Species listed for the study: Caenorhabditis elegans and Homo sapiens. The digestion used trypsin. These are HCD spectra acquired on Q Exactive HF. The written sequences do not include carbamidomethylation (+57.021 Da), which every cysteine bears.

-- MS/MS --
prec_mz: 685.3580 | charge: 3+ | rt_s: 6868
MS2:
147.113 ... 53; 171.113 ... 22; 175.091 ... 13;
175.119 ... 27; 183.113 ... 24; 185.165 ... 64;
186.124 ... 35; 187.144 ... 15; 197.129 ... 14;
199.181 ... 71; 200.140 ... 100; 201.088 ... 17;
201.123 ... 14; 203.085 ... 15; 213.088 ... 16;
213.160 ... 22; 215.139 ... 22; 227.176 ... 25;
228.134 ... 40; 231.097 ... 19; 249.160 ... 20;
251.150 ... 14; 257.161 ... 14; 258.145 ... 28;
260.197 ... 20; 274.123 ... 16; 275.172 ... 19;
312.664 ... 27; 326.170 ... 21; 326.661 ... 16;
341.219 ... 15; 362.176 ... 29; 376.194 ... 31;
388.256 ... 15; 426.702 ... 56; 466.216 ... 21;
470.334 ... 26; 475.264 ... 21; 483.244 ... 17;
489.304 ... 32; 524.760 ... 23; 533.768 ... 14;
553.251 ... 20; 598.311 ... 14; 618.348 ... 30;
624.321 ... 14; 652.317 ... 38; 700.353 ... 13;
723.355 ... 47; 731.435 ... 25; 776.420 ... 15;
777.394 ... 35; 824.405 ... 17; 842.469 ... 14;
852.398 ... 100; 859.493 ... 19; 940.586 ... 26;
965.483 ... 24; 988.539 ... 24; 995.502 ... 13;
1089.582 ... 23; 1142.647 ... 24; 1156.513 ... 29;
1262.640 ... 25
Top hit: RHGDSVAELTEQLETLQK [very high, 99%]
Mods: none; Explained intensity: 48%; Taxon: Caenorhabditis elegans
Matched peaks: 147.11 -> y1; 275.17 -> y2; 388.26 -> y3; 489.30 -> y4; 618.35 -> y5; 731.44 -> y6; 859.49 -> y7; 988.54 -> y8; 1089.58 -> y9; 466.22 -> b4; 553.25 -> b5; 652.32 -> b6; 326.66 -> b6++; 723.36 -> b7; 852.40 -> b8; 426.70 -> b8++; 965.48 -> b9; 483.24 -> b9++; 533.77 -> b10++; 257.16 -> y2-H2O; 258.15 -> y2-NH3; 842.47 -> y7-NH3; 524.76 -> b10-H2O++; 624.32 -> a6; 824.41 -> a8; 171.11 -> internal-VA; 187.14 -> internal-LT-CO; 197.13 -> internal-LT-H2O; 201.09 -> internal-AE; 213.09 -> internal-TE-H2O; 215.14 -> internal-LT; 231.10 -> internal-TE